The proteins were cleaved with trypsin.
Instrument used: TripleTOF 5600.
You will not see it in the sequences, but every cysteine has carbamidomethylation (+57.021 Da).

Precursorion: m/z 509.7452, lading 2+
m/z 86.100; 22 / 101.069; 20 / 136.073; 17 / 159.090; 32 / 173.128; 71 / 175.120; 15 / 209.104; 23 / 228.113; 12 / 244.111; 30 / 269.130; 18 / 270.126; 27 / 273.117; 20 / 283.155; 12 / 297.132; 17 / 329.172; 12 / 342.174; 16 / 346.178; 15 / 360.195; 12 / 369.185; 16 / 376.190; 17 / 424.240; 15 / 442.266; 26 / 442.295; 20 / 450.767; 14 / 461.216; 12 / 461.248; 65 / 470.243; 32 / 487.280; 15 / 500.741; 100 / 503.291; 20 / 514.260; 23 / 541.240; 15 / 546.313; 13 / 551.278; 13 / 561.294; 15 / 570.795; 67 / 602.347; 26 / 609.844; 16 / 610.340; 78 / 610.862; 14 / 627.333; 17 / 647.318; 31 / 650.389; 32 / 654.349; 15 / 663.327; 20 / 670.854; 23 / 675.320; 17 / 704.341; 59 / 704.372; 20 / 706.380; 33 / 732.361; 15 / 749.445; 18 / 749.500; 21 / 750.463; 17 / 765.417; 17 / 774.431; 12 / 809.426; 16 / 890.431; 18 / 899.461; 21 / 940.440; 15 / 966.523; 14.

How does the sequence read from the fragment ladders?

Precursor record: m/z 509.7452 | charge 2+ | neutral mass 1017.476 Da.

The y-ion series, read from the C-terminus, with a start of 19.018 (water plus a proton):
y1 175.120: +156.102 = R
y3 360.195: +185.075 = a mass that would fit A + N, or G + Q
y4 461.248: +101.053 = T
y5 647.318: +186.070 = W
y6 704.341: +57.023 = G
y7 890.431: +186.090 = W
What is left from the last y ion to MH+: 128.05 = Q

Sequence with mass gaps: QWGWT[185.075 Da]R.

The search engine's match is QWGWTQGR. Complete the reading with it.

185.075 = QG (calculated 185.080)
Calculated mass 1017.478 Da; observed 1017.476 Da.

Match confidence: 99%
Peak annotations: 175.12 = y1, 360.20 = y3, 461.25 = y4, 647.32 = y5, 704.34 = y6, 890.43 = y7, 297.13 = b2-H2O, 101.07 = a1, 500.74 = prec-H2O(2+), 159.09 = W immonium